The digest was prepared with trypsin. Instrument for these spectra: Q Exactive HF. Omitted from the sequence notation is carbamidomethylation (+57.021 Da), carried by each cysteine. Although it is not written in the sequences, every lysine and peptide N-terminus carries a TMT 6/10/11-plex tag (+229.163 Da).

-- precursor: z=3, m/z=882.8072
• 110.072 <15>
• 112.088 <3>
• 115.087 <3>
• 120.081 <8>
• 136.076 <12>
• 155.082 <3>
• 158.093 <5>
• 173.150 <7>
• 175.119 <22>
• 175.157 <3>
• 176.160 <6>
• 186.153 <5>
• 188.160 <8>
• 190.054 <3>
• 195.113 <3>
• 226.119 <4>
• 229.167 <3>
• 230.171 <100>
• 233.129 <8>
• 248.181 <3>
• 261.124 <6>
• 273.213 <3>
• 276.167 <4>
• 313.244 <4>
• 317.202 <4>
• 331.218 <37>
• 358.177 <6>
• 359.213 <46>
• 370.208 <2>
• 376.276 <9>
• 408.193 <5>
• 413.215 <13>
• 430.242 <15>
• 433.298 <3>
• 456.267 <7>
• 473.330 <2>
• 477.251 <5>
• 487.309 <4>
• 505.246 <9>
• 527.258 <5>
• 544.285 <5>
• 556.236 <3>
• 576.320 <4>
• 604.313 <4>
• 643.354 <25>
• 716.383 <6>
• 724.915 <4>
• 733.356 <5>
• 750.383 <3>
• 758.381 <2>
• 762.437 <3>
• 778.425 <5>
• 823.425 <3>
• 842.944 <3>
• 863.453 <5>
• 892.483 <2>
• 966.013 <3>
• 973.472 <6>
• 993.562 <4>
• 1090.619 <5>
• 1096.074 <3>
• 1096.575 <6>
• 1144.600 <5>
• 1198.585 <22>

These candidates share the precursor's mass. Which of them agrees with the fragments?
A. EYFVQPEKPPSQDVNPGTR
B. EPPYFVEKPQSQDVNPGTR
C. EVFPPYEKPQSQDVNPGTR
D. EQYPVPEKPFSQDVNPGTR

Which one? B, EPPYFVEKPQSQDVNPGTR. Series b and y, matched ions: 9 for A, 19 for B, 13 for C and 9 for D.

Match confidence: confident, 99%
Explained peaks: 112.088 is imm R-NH3, 120.081 is imm F, 136.076 is imm Y, 155.082 is int(PG), 158.093 is y_1-NH3, 175.119 is y_1, 195.113 is int(PP), 226.119 is int(PQ), 230.171 is cleaved tag, 233.129 is int(PY-CO), 261.124 is int(PY), 276.167 is y_2, 331.218 is a_1, 358.177 is int(PPY), 359.213 is b_1, 408.193 is int(PYF), 413.215 is y_4-NH3, 430.242 is y_4, 456.267 is b_2, 487.309 is int(EK), 505.246 is int(PPYF), 527.258 is y_5-NH3, 544.285 is y_5, 556.236 is int(PQSQD), 604.313 is int(PPYFV), 643.354 is y_6, 716.383 is b_4, 724.915 is b_8++, 733.356 is int(PPYFVE), 758.381 is y_7, 778.425 is y_12++, 842.944 is y_13++, 863.453 is b_5, 892.483 is y_14++, 966.013 is y_15++, 973.472 is y_9, 993.562 is int(PYFVEK), 1096.074 is y_17++, 1096.575 is y_17++ iso1, 1144.600 is y_18++, 1198.585 is y_11